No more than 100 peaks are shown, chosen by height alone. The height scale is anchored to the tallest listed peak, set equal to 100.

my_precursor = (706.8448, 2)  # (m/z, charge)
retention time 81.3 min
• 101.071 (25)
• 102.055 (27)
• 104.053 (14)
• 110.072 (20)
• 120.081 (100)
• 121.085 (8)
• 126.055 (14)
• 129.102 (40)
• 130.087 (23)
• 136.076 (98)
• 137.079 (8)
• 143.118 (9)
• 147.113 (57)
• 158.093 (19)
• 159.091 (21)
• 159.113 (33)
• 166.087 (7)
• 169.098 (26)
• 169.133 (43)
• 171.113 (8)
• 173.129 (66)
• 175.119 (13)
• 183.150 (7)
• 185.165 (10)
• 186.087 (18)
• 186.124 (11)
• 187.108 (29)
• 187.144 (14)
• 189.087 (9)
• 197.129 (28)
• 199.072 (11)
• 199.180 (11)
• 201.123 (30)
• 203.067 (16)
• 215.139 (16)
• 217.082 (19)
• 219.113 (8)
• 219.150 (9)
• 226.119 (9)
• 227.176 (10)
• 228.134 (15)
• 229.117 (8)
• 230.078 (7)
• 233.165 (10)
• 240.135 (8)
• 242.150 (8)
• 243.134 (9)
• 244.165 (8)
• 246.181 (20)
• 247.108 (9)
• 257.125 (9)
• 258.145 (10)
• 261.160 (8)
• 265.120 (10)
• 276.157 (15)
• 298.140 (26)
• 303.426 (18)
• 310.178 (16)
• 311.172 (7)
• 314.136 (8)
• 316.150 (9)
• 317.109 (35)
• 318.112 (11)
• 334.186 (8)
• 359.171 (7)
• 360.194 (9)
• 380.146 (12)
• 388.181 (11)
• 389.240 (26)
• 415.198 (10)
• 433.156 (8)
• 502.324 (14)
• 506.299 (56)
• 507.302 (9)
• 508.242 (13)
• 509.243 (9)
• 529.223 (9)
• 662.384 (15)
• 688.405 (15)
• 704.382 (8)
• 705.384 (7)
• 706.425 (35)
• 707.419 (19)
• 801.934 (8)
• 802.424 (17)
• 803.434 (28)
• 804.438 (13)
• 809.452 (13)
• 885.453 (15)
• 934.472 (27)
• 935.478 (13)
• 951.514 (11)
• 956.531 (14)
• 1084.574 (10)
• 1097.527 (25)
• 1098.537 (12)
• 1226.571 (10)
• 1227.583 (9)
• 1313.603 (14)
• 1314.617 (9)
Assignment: VSEYMDWILEK, confident
PTMs: none | Formula: C65H97N13O20S | Monoisotopic mass: 1411.6694 Da | Explained intensity: 38% | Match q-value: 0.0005 | From protein: Plasma kallikrein (Klkb1, P26262) | Protein positions: 614-624 | Precursor neutral mass: 1411.675 Da
Explained peaks:
ion	m/z
Imm-E	102.06
Imm-M	104.05
y1-18	129.10
y1-17	130.09
Imm-Y	136.08
Imm-Y M+1	137.08
y1	147.11
Imm-W	159.09
a2	159.11
b2-18	169.10
b2	187.11
y2-18	258.15
y2	276.16
b3-18	298.14
b3	316.15
SEY internal	380.15
y3	389.24
DWI internal	415.20
MDW internal	433.16
y4	502.32
y5	688.41
y6	803.43
y6 M+1	804.44
y7	934.47
y7 M+1	935.48
y8	1097.53
y8 M+1	1098.54
y9	1226.57
y9 M+1	1227.58
y10	1313.60
y10 M+1	1314.62

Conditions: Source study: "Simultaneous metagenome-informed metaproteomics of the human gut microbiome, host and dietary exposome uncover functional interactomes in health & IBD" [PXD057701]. Organisms in this study: Homo sapiens and Mus musculus. Digestion of the proteins employed trypsin. Spectra were acquired by HCD fragmentation.